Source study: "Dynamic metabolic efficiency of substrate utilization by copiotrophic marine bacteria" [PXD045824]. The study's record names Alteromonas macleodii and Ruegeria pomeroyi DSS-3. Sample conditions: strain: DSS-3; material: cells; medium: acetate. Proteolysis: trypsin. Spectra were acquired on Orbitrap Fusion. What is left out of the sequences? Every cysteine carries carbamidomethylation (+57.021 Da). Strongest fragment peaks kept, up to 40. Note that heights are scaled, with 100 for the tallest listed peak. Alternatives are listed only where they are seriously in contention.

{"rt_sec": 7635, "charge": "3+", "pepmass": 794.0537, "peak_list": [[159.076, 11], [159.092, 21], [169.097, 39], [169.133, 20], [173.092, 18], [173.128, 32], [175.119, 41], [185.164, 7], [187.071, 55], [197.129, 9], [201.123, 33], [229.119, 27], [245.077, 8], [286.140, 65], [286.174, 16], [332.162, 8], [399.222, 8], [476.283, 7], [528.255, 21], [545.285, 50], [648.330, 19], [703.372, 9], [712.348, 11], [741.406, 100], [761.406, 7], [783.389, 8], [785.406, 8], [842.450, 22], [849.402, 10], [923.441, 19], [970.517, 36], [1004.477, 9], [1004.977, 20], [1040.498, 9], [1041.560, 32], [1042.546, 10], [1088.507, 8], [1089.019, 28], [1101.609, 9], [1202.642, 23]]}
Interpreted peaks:
* 159.076 = a2
* 169.133 = PV-CO internal
* 173.092 = AT internal
* 175.119 = y1
* 187.071 = b2
* 197.129 = PV internal
* 201.123 = ID-CO internal
* 229.119 = ID internal
* 245.077 = DE internal
* 286.140 = b3
* 399.222 = b4
* 528.255 = y4-NH3
* 545.285 = y4
* 741.406 = y6
* 842.450 = y7
* 970.517 = y9
Leading candidate: DAVIDEFADSYLAGATPVPCIR
Match probability: 90%
PTMs: only the fixed ones; Molecular formula: C105H162N26O35S; Theoretical neutral mass: 2379.1417 Da; Mass error: -1.0 ppm; Neutral mass: 2379.139 Da; Order taken from the database: D1-A2, D5-A13, G14-A15, P17-V18, P19-I21